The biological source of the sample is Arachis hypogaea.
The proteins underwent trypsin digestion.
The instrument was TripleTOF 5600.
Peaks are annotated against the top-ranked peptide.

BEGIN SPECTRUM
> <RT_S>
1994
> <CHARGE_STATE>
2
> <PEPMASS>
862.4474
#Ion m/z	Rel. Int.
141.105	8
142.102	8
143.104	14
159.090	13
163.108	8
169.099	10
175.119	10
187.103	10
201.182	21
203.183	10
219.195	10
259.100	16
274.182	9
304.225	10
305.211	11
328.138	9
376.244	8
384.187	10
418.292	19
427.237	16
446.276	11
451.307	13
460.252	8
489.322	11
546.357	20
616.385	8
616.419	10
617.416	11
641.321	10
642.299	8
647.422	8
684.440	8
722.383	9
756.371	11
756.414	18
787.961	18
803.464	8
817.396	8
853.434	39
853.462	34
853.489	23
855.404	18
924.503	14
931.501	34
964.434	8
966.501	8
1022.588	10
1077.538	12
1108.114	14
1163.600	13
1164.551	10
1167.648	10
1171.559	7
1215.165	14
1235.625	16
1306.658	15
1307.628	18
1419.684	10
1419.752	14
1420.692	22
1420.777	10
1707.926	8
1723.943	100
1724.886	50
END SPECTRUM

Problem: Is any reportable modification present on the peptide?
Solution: Yes, the peptide has an iTRAQ 8-plex tag on the N-terminus.

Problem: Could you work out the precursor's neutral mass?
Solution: 1722.880 Da, which is the difference m/z − 1.00728 multiplied by 2.

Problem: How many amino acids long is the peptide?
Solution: The peptide is 14 residues long.

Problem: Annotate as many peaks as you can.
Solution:
- y1 +R, 175.119
- y8, 817.396
- y9 +F, 964.434
- y10 +L, 1077.538
- y11 +S, 1164.551
- y12 +A, 1235.625
- y13 +A, 1306.658
- b1 +[iTRAQ8plex]-L, 418.292
- b12, 1420.777
- y3-NH3, 384.187
- parent-H2O++, 853.462
- parent, 1723.943
- tag ion, 305.211

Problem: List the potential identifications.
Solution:
* [iTRAQ8plex]-LAASLFGGSSQPER, probability 0.99

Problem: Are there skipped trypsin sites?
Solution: The peptide contains none.